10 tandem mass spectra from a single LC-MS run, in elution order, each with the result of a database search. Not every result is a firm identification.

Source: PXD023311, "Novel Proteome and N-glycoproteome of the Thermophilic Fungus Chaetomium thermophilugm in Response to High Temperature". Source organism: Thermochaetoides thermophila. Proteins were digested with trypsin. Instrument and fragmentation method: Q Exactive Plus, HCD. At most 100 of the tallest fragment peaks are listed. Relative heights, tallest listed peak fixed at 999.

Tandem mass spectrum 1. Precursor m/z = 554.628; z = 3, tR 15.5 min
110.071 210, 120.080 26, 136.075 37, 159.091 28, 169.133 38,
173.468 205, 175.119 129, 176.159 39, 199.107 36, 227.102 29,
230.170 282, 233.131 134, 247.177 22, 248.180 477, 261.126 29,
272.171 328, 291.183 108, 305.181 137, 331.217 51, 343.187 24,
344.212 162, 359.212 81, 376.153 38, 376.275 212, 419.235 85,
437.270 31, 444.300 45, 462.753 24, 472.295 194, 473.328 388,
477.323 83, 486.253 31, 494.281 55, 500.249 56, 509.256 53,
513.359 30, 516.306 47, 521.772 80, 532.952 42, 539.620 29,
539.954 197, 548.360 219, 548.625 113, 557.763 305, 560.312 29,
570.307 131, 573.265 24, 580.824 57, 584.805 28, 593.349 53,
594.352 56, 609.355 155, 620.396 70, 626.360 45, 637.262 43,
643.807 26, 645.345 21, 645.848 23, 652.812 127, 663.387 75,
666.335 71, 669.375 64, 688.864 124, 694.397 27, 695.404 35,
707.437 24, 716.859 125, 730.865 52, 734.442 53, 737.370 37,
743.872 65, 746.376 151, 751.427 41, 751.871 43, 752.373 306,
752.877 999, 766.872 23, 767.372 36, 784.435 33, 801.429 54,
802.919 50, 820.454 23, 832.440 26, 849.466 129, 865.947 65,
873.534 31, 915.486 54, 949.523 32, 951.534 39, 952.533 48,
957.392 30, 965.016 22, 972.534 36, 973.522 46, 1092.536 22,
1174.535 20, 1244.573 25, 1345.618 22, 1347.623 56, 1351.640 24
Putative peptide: (tmt)-TYVTGPEDATK(tmt), carrying a sodium ion in place of a proton (+21.982 Da) at an undetermined site [possible]
Neutral mass: 1660.862 Da
Peak assignments: 376.275 y1, 477.323 y2, 548.360 y3, 663.387 y4, 584.805 y9++, 666.335 y10++, 331.217 b1, 494.281 b2, 593.349 b3, 694.397 b4, 548.625 precursor-H2O+++, 136.075 Imm-Y, 230.170 intact tag

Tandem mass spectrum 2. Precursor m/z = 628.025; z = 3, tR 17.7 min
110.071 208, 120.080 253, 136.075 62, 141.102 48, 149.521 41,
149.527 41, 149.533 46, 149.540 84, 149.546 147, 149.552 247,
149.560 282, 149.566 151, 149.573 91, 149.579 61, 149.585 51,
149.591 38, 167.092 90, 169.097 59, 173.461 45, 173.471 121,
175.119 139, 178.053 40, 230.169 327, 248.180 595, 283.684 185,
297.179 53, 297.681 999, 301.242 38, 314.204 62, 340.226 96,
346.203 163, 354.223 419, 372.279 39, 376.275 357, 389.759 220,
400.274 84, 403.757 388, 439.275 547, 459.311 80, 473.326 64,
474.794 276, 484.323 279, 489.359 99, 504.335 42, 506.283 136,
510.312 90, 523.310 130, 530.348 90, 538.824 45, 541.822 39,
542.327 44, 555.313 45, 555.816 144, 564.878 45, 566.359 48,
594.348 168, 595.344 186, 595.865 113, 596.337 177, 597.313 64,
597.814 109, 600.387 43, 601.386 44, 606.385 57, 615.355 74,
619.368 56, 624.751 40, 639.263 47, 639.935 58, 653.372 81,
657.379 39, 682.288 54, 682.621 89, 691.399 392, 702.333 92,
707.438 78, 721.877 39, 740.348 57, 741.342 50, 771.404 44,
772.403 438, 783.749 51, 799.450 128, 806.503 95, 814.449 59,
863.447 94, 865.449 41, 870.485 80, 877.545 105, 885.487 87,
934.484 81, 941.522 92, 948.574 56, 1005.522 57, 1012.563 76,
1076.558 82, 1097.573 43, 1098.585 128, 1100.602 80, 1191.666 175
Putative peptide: (tmt)-GLH(cam)LVAAAGDPAM(ox)K(tmt) [likely]
Neutral mass: 1881.053 Da
Peak assignments: 376.275 y1, 523.310 y2, 691.399 y4, 346.203 y4++, 863.447 y6, 934.484 y7, 1005.522 y8, 1076.558 y9, 400.274 b2, 297.681 b3++, 707.438 b4, 354.223 b4++, 806.503 b5, 403.757 b5++, 877.545 b6, 439.275 b6++, 948.574 b7, 474.794 b7++, 510.312 b8++, 538.824 b9++, 1191.666 b10, 596.337 b10++, 459.311 y2-CH4SO, 506.283 y2-NH3, 530.348 y3-CH4SO, 314.204 y4-CH4SO++, 799.450 y6-CH4SO, 870.485 y7-CH4SO, 941.522 y8-CH4SO, 1012.563 y9-CH4SO, 372.279 a2, 566.359 a3, 141.102 int PA-CO, 169.097 int PA, 110.071 Imm-H, 230.169 intact tag

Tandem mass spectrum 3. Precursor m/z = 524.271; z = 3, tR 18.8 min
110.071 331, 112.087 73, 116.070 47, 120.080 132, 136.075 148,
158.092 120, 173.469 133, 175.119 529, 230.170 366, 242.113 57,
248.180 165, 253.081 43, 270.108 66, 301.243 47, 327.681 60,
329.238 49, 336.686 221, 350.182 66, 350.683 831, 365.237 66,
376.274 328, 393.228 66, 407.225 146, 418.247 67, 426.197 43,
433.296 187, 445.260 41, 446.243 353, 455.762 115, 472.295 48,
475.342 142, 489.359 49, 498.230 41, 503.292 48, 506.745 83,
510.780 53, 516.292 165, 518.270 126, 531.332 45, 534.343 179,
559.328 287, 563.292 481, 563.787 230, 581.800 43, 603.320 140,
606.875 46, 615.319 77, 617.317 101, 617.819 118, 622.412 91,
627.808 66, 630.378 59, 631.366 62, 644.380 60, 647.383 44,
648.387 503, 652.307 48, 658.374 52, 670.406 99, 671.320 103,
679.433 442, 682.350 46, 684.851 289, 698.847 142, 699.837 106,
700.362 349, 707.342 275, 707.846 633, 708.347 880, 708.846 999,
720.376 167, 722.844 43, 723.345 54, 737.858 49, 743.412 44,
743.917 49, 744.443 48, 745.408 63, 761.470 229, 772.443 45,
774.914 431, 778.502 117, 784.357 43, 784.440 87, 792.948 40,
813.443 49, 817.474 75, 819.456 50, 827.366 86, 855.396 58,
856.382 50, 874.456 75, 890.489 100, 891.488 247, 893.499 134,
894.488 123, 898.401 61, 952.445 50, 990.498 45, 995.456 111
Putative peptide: (tmt)-SEIPAGIEGGAYR and a sodium ion in place of a proton (+21.982 Da), position not fixed by the fragments [possible]
Neutral mass: 1569.791 Da
Peak assignments: 175.119 y1, 506.745 y10++, 563.292 y11++, 627.808 y12++, 446.243 b2, 559.328 b3, 784.440 b6, 158.092 y1-NH3, 827.366 y8-NH3, 898.401 y9-NH3, 995.456 y10-NH3, 498.230 y10-NH3++, 418.247 a2, 531.332 a3, 518.270 precursor-H2O+++, 112.087 Imm-R-NH3, 136.075 Imm-Y, 230.170 intact tag

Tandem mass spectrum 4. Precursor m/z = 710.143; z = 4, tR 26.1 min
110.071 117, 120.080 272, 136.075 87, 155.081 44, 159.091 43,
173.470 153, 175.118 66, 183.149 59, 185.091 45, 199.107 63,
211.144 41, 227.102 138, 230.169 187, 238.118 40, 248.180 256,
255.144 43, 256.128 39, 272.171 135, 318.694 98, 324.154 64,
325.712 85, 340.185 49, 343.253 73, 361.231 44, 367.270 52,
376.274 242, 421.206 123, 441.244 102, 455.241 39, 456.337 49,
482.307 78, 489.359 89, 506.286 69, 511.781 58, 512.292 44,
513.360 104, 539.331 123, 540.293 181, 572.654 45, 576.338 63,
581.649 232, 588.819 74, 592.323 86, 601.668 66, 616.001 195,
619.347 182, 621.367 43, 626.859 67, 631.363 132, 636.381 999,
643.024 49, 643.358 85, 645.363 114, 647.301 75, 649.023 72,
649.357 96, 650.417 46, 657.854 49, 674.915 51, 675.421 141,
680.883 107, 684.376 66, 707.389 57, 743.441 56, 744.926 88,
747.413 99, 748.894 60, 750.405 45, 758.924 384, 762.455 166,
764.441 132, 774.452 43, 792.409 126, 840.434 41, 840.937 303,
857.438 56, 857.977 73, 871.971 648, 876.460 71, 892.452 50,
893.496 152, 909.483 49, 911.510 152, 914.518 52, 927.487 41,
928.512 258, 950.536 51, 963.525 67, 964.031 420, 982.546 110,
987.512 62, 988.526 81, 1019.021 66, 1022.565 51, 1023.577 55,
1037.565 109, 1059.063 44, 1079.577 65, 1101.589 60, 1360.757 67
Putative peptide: (tmt)-LIGHAQN(deam)GREPLPELAFQPGPLPR [likely]; else (tmt)-LIGHAQ(deam)NGREPLPELAFQPGPLPR [unlikely]
Positional isomers that this scan does not fully resolve.
Neutral mass: 2836.543 Da
Peak assignments (top candidate): 175.118 y1, 272.171 y2, 482.307 y4, 539.331 y5, 636.381 y6, 318.694 y6++, 764.441 y7, 911.510 y8, 982.546 y9, 1059.063 y19++, 343.253 b1, 456.337 b2, 513.360 b3, 650.417 b4, 325.712 b4++, 361.231 b5++, 758.924 b12++, 506.286 b12+++, 871.971 b14++, 581.649 b14+++, 928.512 b15++, 619.347 b15+++, 964.031 b16++, 643.024 b16+++, 1037.565 b17++, 1101.589 b18++, 255.144 y2-NH3, 747.413 y7-NH3, 750.405 b12-NH3++, 155.081 int PG, 183.149 int PL-CO, 199.107 int EP-CO, 211.144 int PL, 227.102 int EP, 340.185 int EPL, 110.071 Imm-H, 120.080 Imm-F, 230.169 intact tag, 643.358 b16+++ isotope

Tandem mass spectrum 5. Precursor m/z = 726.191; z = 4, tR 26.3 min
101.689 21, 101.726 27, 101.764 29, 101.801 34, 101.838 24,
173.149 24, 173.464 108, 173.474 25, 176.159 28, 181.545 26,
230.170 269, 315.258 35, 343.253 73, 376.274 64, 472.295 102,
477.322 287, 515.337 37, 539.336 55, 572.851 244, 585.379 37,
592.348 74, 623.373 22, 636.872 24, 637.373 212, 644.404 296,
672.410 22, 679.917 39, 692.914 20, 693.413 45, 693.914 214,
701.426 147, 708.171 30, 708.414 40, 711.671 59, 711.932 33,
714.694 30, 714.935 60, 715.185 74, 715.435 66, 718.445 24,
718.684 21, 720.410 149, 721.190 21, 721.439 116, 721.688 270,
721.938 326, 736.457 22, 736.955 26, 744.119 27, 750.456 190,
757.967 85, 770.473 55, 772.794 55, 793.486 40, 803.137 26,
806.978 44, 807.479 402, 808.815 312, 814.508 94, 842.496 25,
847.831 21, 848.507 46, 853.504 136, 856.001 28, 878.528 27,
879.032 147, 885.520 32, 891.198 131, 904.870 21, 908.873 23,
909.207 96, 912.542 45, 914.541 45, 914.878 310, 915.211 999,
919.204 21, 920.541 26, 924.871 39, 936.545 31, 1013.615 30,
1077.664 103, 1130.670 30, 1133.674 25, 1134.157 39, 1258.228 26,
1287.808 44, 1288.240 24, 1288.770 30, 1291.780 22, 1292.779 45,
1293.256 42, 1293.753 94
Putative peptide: (tmt)-LEISK(tmt)DELLNPIK(tmt)QDTK(tmt) via the M+1 peak [confident]
Bond coverage: 16 of 16
Neutral mass: 2900.735 Da (M+1 peak)
Peak assignments: 376.274 y1, 477.322 y2, 592.348 y3, 720.410 y4, 1077.664 y5, 539.336 y5++, 1287.808 y7, 644.404 y7++, 701.426 y8++, 757.967 y9++, 814.508 y10++, 879.032 y11++, 936.545 y12++, 772.794 y14+++, 853.504 y16+++, 343.253 b1, 472.295 b2, 585.379 b3, 672.410 b4, 515.337 b5++, 572.851 b6++, 637.373 b7++, 693.914 b8++, 750.456 b9++, 807.479 b10++, 856.001 b11++, 912.542 b12++, 770.473 b14+++, 808.815 b15+++, 842.496 b16+++, 692.914 y8-NH3++, 315.258 a1, 721.439 precursor-H2O++++, 721.688 precursor-NH3++++, 230.170 intact tag, 693.413 y8-NH3++ isotope, 721.938 precursor-NH3++++ isotope

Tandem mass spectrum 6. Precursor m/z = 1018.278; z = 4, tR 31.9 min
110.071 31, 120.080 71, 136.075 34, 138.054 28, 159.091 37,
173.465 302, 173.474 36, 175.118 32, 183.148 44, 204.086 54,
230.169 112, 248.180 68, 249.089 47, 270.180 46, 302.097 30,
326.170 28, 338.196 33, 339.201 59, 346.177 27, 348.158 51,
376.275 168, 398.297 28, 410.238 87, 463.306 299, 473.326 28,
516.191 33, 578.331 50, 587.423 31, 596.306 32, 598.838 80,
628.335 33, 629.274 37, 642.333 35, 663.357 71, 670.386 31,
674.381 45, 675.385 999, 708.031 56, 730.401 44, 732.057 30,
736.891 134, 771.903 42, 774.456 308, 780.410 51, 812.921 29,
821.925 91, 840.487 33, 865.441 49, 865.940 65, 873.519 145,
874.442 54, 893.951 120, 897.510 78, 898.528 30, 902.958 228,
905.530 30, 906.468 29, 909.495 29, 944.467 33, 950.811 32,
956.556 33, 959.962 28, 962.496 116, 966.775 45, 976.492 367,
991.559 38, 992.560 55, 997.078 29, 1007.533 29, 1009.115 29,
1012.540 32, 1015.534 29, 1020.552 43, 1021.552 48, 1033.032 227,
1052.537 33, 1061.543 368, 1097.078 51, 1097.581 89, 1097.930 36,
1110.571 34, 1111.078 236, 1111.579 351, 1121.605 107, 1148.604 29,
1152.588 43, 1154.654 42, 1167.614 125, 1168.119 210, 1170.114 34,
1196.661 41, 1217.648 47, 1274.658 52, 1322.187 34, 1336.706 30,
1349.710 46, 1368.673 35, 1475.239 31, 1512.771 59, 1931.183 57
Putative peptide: (tmt)-K(tmt)HEEVDEFSTSGFIGVIVDGEDVTM(ox)VVPDSK(tmt) via the M+1 peak [confident]
Bond coverage: 21 of 30
Neutral mass: 4069.083 Da (M+1 peak)
Peak assignments: 376.275 y1, 463.306 y2, 578.331 y3, 675.385 y4, 338.196 y4++, 774.456 y5, 873.519 y6, 1020.552 y7, 1121.605 y8, 587.423 b1, 1196.661 b6, 598.838 b6++, 663.357 b7++, 736.891 b8++, 780.410 b9++, 874.442 b11++, 902.958 b12++, 976.492 b13++, 1033.032 b14++, 1061.543 b15++, 708.031 b15+++, 1111.078 b16++, 1167.614 b17++, 1274.658 b19++, 956.556 y7-CH4SO, 1152.588 y20-H2O++, 771.903 b9-NH3++, 821.925 b10-H2O++, 865.441 b11-H2O++, 865.940 b11-NH3++, 893.951 b12-H2O++, 1052.537 b15-H2O++, 249.089 int TM(ox), 270.180 int IGV, 302.097 int DGE, 346.177 int M(ox)VV, 348.158 int VTM(ox), 110.071 Imm-H, 120.080 Imm-F, 230.169 intact tag, 1021.552 y7 isotope, 1111.579 b16++ isotope, 1168.119 b17++ isotope

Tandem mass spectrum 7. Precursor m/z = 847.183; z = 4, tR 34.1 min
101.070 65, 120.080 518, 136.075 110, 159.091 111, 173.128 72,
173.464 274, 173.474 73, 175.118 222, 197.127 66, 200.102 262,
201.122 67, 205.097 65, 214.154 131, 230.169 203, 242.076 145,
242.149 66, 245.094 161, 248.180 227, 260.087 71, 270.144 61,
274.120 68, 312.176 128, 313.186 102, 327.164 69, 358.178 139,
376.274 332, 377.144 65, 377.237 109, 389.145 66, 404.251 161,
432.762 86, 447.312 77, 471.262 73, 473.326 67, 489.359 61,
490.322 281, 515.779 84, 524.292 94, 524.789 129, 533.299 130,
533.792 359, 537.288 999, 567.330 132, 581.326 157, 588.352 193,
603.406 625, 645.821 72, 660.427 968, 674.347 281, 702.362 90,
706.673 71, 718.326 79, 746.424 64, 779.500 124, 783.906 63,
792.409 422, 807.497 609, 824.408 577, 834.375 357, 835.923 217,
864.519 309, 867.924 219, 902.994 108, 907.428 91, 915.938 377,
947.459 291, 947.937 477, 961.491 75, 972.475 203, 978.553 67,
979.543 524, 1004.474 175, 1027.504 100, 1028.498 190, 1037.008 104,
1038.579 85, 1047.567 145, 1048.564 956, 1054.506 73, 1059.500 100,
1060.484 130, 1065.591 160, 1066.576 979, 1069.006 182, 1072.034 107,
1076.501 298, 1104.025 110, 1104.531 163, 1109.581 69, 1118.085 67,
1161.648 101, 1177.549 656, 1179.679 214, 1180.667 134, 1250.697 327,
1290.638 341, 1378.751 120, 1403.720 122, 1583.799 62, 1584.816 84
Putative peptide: (tmt)-FLLGFGN(deam)SLAQIC(cam)SPM(ox)LLTELC(cam)HPQHR [probable]
Bond coverage: 24 of 26
Neutral mass: 3384.703 Da
Peak assignments: 175.118 y1, 312.176 y2, 537.288 y4, 674.347 y5, 834.375 y6, 947.459 y7, 1076.501 y8, 1177.549 y9, 1290.638 y10, 645.821 y10++, 1403.720 y11, 702.362 y11++, 824.408 y13++, 867.924 y14++, 947.937 y15++, 1004.474 y16++, 1104.025 y18++, 377.237 b1, 490.322 b2, 603.406 b3, 660.427 b4, 807.497 b5, 864.519 b6, 979.543 b7, 1066.576 b8, 1250.697 b10, 1378.751 b11, 1583.799 y13-CH4SO, 792.409 y13-CH4SO++, 835.923 y14-CH4SO++, 915.938 y15-CH4SO++, 972.475 y16-CH4SO++, 1059.500 y17-H2O++, 1072.034 y18-CH4SO++, 1048.564 b8-H2O, 1161.648 b9-H2O, 779.500 a5, 1038.579 a8, 173.128 int SL-CO, 200.102 int AQ, 201.122 int SL, 205.097 int GF, 214.154 int QI-CO, 242.076 int GN(deam)S-H2O, 242.149 int QI, 245.094 int PM(ox), 260.087 int GN(deam)S, 274.120 int IC(cam), 313.186 int LAQ, 358.178 int PM(ox)L, 377.144 int GFGN(deam), 471.262 int PM(ox)LL, 101.070 Imm-Q, 120.080 Imm-F, 230.169 intact tag, 1104.531 y18++ isotope

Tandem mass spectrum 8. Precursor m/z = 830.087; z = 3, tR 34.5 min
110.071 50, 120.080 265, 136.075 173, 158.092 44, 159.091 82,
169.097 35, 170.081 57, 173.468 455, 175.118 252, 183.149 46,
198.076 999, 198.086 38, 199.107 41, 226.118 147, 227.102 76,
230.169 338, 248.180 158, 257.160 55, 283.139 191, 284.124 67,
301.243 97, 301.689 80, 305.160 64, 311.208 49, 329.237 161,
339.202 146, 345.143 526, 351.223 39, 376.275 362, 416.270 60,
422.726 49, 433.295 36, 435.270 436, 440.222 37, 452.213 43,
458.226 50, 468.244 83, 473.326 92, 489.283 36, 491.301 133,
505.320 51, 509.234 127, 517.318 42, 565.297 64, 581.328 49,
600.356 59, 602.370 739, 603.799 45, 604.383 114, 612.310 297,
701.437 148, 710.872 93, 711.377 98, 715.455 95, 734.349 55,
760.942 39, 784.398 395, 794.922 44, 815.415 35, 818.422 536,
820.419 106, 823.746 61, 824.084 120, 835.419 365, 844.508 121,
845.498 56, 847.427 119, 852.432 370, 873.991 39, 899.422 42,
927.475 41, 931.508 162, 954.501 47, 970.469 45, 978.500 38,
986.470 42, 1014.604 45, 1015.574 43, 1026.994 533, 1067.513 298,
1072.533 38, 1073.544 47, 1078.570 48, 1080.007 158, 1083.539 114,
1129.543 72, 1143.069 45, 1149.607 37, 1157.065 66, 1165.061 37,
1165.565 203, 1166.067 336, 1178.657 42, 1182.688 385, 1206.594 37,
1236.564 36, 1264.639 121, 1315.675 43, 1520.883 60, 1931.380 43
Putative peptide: (tmt)-VSTWDIFADRPADFSDLFR via the M+1 peak [confident]
Bond coverage: 15 of 18
Neutral mass: 2487.239 Da (M+1 peak)
Peak assignments: 175.118 y1, 435.270 y3, 784.398 y6, 899.422 y7, 970.469 y8, 1067.513 y9, 612.310 y10++, 835.419 y14++, 1080.007 y18++, 329.237 b1, 416.270 b2, 517.318 b3, 818.422 b5, 931.508 b6, 1078.570 b7, 1149.607 b8, 1264.639 b9, 710.872 b10++, 794.922 b12++, 852.432 b13++, 1026.994 b16++, 1083.539 b17++, 1157.065 b18++, 158.092 y1-NH3, 305.160 y2-NH3, 1206.594 y10-NH3, 603.799 y10-NH3++, 301.243 a1, 823.746 precursor-H2O+++, 824.084 precursor-NH3+++, 284.124 int PAD, 440.222 int ADRP, 120.080 Imm-F, 159.091 Imm-W, 230.169 intact tag, 711.377 b10++ isotope

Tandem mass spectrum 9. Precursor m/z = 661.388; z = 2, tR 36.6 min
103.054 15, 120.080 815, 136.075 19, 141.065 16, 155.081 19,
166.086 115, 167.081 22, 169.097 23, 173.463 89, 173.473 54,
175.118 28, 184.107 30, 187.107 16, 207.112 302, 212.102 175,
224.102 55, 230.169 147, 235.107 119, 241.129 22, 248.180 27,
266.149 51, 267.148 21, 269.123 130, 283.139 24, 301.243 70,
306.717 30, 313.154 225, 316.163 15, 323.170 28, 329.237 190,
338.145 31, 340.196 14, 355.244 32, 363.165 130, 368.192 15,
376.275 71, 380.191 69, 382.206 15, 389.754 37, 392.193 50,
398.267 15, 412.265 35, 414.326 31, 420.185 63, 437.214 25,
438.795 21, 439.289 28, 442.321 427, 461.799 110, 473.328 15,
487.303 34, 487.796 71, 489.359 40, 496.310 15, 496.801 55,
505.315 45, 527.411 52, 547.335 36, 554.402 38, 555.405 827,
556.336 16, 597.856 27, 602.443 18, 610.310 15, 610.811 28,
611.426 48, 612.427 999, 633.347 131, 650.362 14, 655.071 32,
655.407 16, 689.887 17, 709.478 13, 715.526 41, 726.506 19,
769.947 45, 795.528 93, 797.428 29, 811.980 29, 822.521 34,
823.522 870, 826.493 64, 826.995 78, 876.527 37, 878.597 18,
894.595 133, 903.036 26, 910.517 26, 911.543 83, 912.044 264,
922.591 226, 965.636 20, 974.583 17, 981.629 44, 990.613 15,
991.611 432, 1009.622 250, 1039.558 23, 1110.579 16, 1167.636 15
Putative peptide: (tmt)-VLIGPNVSFF [confident]
Bond coverage: 9 of 9
Neutral mass: 1320.761 Da
Cleavage: one end was not made by the enzyme
Peak assignments: 166.086 y1, 313.154 y2, 329.237 b1, 442.321 b2, 555.405 b3, 612.427 b4, 709.478 b5, 823.522 b6, 922.591 b7, 1009.622 b8, 991.611 b8-H2O, 301.243 a1, 414.326 a2, 527.411 a3, 795.528 a6, 894.595 a7, 981.629 a8, 155.081 int GP, 169.097 int VS-H2O, 184.107 int PN-CO, 187.107 int VS, 207.112 int SF-CO, 212.102 int PN, 235.107 int SF, 269.123 int GPN, 368.192 int GPNV, 382.206 int IGPN, 120.080 Imm-F, 230.169 intact tag

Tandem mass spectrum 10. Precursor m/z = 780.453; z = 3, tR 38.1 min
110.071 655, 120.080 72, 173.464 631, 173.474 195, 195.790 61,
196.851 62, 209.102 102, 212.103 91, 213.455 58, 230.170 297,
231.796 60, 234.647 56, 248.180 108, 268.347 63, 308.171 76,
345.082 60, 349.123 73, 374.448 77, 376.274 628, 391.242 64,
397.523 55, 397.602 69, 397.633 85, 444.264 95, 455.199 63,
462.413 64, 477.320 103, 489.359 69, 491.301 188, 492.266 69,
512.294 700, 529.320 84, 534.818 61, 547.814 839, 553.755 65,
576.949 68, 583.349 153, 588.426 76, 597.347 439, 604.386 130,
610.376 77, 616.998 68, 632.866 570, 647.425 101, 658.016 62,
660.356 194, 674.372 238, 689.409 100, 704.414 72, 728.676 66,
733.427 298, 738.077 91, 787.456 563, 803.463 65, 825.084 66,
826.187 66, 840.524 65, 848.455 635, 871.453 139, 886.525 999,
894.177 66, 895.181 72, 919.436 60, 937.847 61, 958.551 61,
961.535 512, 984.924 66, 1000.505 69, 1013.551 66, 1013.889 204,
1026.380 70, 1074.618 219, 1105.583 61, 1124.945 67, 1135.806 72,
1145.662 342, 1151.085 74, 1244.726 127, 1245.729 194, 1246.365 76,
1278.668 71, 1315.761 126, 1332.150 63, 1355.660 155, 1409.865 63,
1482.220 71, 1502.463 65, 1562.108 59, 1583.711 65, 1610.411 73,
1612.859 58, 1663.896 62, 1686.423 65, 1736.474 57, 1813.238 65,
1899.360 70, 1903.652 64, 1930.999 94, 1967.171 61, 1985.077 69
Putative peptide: (tmt)-VDVMIVHAVALLDELDK(tmt) via the M+1 peak [confident]
Bond coverage: 14 of 16
Neutral mass: 2338.337 Da (M+1 peak)
Peak assignments: 376.274 y1, 491.301 y2, 604.386 y3, 733.427 y4, 848.455 y5, 961.535 y6, 1074.618 y7, 1145.662 y8, 1244.726 y9, 1315.761 y10, 444.264 b2, 674.372 b4, 787.456 b5, 886.525 b6, 512.294 b7++, 547.814 b8++, 597.347 b9++, 632.866 b10++, 689.409 b11++, 803.463 b13++, 209.102 int HA, 308.171 int VHA, 110.071 Imm-H, 230.170 intact tag, 1245.729 y9 isotope